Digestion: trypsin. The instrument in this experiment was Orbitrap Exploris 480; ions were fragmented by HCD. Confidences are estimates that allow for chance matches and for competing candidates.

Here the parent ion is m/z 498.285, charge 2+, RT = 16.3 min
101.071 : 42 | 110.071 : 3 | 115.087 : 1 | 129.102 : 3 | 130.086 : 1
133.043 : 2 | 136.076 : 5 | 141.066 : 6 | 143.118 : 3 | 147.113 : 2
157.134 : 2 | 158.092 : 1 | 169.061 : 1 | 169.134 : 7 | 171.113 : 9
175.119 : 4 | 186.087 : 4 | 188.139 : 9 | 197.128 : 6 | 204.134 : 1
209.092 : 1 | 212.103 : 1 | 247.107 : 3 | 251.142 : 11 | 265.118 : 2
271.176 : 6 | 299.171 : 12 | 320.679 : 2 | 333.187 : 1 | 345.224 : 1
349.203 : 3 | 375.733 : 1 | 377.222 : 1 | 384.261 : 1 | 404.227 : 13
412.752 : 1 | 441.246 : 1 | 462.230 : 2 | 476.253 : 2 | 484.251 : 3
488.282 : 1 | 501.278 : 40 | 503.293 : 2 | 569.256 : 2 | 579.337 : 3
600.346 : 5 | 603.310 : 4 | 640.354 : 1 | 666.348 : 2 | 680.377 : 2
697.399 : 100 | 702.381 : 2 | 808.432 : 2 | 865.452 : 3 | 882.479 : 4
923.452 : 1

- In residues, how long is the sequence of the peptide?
  It has 10 residues.

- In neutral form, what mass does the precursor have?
  994.555 Da [(m/z − 1.00728) × 2].

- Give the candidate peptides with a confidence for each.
  LGQPVPAGTR
Estimated confidence: 0.99

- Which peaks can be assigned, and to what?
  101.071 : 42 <Q immonium> | 110.071 : 3 <unknown> | 115.087 : 1 <unknown> | 129.102 : 3 <unknown> | 130.086 : 1 <unknown>
133.043 : 2 <unknown> | 136.076 : 5 <unknown> | 141.066 : 6 <unknown> | 143.118 : 3 <a2> | 147.113 : 2 <unknown>
157.134 : 2 <unknown> | 158.092 : 1 <y1-NH3> | 169.061 : 1 <unknown> | 169.134 : 7 <internal-PV-CO> | 171.113 : 9 <b2>
175.119 : 4 <y1> | 186.087 : 4 <internal-GQ> | 188.139 : 9 <unknown> | 197.128 : 6 <internal-PV> | 204.134 : 1 <unknown>
209.092 : 1 <unknown> | 212.103 : 1 <unknown> | 247.107 : 3 <unknown> | 251.142 : 11 <y5 2+> | 265.118 : 2 <unknown>
271.176 : 6 <a3> | 299.171 : 12 <b3> | 320.679 : 2 <unknown> | 333.187 : 1 <y3> | 345.224 : 1 <unknown>
349.203 : 3 <y7 2+> | 375.733 : 1 <unknown> | 377.222 : 1 <unknown> | 384.261 : 1 <unknown> | 404.227 : 13 <y4>
412.752 : 1 <unknown> | 441.246 : 1 <unknown> | 462.230 : 2 <unknown> | 476.253 : 2 <unknown> | 484.251 : 3 <y5-NH3>
488.282 : 1 <unknown> | 501.278 : 40 <y5> | 503.293 : 2 <unknown> | 569.256 : 2 <unknown> | 579.337 : 3 <unknown>
600.346 : 5 <y6> | 603.310 : 4 <unknown> | 640.354 : 1 <unknown> | 666.348 : 2 <unknown> | 680.377 : 2 <y7-NH3>
697.399 : 100 <y7> | 702.381 : 2 <unknown> | 808.432 : 2 <y8-NH3> | 865.452 : 3 <y9-NH3> | 882.479 : 4 <y9>
923.452 : 1 <unknown>

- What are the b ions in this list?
  b2 and b3.

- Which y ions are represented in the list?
  y1, y3, y4, y5, y6, y7 and y9.

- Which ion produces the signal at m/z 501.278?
  The annotation at m/z 501.278 is y5, which stands for the last 5 residues (PAGTR), charge 1+.

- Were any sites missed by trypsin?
  There are none.